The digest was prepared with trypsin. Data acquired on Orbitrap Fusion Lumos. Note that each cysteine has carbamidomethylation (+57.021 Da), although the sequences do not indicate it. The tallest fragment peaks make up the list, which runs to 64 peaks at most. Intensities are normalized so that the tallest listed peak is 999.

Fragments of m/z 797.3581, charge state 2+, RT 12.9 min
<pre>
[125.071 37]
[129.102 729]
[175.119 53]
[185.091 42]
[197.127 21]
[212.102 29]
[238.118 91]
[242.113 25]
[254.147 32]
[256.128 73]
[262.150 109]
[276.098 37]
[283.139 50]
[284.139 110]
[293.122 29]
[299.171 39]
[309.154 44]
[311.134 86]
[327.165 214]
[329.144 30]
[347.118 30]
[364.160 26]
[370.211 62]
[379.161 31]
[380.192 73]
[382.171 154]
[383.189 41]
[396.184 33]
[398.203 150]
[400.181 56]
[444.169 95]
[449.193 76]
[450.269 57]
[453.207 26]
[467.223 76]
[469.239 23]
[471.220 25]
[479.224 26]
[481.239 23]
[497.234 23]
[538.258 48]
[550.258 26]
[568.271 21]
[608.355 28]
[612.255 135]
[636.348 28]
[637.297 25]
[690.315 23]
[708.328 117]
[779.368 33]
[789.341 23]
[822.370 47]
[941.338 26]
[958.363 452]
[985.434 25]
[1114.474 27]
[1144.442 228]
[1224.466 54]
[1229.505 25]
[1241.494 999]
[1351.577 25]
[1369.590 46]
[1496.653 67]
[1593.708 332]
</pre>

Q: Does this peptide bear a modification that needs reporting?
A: Reportable modification: yes; cyclisation to pyroglutamate on the N-terminus.

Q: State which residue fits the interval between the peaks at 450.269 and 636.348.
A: Gap 186.079: tryptophan (W), residue mass 186.079.

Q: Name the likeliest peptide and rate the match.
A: [-17.0265]-QLKPWCWYCNR (near certain)

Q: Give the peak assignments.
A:
y8 1241.494
y6 958.363
p 1593.708
y7 1144.442
y4 612.255
PWC internal 444.169
y3 449.193
b4 450.269
y8-NH3 1224.466
y1 175.119
y9 1369.590
a5 608.355
b5 636.348
y6-NH3 941.338
a2 197.127

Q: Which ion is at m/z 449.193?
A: You are looking at y3 at m/z 449.193, which corresponds to the last 3 residues (CNR), charge 1+.

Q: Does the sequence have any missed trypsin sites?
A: No site was missed.

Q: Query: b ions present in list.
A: b4 and b5.

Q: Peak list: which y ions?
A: y1, y3, y4, y6, y7, y8 and y9.